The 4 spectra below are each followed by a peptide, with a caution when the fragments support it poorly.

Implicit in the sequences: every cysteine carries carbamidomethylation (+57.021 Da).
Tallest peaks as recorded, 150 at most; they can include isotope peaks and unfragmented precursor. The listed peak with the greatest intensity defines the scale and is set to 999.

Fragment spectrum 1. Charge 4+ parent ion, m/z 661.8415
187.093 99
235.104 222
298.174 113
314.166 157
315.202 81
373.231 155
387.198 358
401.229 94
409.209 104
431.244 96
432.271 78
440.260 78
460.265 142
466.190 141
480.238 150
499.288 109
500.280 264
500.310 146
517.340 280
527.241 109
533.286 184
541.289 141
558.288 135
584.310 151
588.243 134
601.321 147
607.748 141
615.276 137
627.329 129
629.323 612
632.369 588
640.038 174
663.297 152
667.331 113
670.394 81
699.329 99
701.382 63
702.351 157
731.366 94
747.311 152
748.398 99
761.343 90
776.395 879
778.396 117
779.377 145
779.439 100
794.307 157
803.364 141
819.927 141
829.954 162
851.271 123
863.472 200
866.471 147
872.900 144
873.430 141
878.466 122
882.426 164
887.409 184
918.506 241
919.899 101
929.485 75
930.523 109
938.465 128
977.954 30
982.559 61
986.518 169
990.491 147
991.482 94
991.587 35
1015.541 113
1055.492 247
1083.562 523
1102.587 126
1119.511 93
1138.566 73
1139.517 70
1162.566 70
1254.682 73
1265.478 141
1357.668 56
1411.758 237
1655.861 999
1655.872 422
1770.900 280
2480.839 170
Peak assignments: y4 517.340, y5 632.369, y6 779.439, y7 866.471, b3 387.198, b4 500.280, b5 629.323, b6 776.395, b8 990.491, y4-NH3 500.310, b17-H2O++ 1055.492, b19-H2O++ 1162.566, a6 748.398, int. PFR 401.229
Rank 1: RETLEFVDPFRPYQSFDTLKR (highly likely, 90%)

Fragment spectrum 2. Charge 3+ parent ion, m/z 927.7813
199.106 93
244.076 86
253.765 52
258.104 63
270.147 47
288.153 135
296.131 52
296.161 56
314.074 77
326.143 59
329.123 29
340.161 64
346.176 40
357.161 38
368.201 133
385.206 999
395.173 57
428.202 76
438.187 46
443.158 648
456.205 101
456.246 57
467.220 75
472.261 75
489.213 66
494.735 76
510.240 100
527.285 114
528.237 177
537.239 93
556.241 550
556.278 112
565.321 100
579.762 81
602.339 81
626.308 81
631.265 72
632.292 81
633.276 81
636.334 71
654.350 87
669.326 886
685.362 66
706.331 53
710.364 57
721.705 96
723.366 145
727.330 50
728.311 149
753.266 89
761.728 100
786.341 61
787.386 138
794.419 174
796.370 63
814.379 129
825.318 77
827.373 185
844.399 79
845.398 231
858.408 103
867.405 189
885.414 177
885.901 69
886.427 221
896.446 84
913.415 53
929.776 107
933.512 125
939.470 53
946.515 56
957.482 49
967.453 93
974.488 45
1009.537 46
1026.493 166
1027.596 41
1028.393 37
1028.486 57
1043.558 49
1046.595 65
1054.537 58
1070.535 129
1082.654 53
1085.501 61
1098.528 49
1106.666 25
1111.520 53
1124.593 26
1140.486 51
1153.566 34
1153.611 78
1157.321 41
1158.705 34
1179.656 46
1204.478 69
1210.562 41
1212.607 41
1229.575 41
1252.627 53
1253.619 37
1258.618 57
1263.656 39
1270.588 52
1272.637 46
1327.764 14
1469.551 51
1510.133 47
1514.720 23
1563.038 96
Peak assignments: -
Rank 1: no confident match

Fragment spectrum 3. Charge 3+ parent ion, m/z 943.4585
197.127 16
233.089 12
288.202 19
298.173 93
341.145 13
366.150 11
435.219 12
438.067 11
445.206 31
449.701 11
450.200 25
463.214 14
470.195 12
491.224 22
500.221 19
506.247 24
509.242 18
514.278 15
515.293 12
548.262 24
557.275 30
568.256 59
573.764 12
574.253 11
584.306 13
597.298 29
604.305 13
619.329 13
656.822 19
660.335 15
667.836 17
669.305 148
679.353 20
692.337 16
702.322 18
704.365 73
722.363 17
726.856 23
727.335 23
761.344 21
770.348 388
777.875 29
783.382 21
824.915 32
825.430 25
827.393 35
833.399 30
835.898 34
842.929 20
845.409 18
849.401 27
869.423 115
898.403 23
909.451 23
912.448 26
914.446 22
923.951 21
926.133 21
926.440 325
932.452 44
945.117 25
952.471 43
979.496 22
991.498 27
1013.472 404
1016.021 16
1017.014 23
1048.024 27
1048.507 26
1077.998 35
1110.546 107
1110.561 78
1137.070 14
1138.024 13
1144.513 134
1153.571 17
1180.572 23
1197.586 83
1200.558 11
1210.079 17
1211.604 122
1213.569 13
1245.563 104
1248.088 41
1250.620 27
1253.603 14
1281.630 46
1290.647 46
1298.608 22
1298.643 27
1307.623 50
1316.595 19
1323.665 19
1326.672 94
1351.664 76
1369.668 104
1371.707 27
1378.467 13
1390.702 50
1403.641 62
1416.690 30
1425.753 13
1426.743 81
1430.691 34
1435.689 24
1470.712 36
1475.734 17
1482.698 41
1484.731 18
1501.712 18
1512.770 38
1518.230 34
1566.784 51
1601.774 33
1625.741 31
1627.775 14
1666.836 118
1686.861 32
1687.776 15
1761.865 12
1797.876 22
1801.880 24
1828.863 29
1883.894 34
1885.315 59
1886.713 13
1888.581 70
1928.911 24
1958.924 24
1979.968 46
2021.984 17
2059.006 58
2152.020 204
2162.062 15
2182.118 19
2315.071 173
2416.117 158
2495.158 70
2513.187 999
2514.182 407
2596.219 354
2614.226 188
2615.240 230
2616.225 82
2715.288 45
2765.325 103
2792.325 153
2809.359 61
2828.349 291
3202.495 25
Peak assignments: -
Rank 1: no reliable match

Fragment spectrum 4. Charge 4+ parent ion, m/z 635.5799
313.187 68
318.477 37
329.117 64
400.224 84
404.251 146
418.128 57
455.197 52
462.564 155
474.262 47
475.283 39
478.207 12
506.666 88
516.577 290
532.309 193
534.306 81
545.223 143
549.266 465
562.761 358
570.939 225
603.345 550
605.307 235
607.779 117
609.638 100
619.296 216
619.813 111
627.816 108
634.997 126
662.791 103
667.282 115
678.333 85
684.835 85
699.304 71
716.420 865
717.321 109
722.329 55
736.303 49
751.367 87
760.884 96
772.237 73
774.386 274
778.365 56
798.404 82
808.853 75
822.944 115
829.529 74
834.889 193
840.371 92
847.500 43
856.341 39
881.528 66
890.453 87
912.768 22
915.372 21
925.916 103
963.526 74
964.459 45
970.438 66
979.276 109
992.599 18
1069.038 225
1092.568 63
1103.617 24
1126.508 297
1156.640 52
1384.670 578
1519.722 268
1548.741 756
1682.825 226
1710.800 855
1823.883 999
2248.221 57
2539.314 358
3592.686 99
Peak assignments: -
Rank 1: unidentified

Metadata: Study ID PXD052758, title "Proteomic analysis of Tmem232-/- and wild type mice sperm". Organism(s): Mus musculus. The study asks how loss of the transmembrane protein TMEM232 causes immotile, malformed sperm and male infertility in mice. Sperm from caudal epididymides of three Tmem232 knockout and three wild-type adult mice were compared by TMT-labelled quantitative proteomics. Proteolytic enzyme: trypsin. Spectra were acquired on timsTOF Pro. Fragments with a clear isotope pattern were recalculated as singly charged ions.